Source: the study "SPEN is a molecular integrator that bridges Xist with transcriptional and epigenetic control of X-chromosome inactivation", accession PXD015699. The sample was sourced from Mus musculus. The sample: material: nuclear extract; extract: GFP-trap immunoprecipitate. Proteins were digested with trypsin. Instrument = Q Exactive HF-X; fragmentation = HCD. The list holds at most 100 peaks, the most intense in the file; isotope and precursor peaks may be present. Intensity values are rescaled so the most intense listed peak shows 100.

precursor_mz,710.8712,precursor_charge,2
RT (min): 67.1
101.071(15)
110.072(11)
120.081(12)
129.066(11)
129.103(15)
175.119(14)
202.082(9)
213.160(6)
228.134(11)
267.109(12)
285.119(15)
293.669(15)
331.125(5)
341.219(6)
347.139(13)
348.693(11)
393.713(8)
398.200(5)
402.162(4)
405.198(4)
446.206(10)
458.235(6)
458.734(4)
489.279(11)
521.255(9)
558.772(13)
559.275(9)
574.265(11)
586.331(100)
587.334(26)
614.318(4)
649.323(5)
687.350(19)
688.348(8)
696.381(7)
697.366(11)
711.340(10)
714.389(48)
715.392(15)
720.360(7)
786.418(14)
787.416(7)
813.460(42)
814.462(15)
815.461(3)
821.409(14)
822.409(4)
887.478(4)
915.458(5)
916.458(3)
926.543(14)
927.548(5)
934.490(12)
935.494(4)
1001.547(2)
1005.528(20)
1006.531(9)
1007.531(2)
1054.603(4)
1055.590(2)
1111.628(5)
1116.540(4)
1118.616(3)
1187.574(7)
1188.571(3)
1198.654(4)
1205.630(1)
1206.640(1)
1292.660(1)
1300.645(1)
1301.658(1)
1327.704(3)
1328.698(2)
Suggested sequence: GASSIAITALMEEK
Certainty: almost certain
PTMs: none; Formula: C60H105N15O22S; Mass error: -0.1 ppm; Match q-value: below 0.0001; Source protein: E3 ubiquitin-protein ligase RBBP6 (Rbbp6, P97868)
Fragment assignments: 405.198 y3+, 649.323 y5+, 720.360 y6+, 821.409 y7+, 934.490 y8+, 1005.528 y9+, 1118.616 y10+, 129.066 b2+, 129.103 y1-H2O+, 285.119 b4-H2O+, 398.200 b5-H2O+, 101.071 a2+, 822.409 y7+ 13C, 935.494 y8+ 13C, 1006.531 y9+ 13C, 1007.531 y9+ 13C2